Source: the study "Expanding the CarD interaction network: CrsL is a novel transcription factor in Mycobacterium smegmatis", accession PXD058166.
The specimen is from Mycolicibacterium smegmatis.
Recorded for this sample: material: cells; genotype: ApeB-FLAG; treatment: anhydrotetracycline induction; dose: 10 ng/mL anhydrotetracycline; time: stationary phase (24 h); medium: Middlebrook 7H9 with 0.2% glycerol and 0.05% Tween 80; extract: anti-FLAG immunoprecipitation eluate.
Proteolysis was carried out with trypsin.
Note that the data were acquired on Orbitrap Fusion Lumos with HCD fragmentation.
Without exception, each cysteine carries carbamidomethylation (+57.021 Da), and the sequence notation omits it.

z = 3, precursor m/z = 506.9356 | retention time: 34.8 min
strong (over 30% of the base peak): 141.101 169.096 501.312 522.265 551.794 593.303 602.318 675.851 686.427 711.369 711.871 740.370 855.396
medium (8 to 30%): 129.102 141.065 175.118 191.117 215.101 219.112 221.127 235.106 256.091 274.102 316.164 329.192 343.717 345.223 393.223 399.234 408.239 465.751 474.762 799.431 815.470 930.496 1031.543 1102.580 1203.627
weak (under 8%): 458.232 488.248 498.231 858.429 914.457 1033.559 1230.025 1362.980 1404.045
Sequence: PAFTATDEGKGVAVR
Match probability: 99%
Mods: none; Formula: C66H107N19O22; Precursor error: +0.8 ppm; Cleavages seen: 11 of 14; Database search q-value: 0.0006; Protein's organism: Mycolicibacterium smegmatis; Specificity: one end was not made by the enzyme
Ion assignments:
mz,ion
141.10,a2
169.10,b2
175.12,y1
191.12,int(AF-28)
219.11,int(AF)
316.16,b3
343.72,y7^2
345.22,y3
399.23,y8-18^2
408.24,y8^2
465.75,y9^2
488.25,b5
501.31,y5
551.79,y11^2
602.32,y12^2
675.85,y13^2
686.43,y7
711.37,y14^2
711.87,y14^2 M+1
815.47,y8
930.50,y9
1031.54,y10
1102.58,y11
1203.63,y12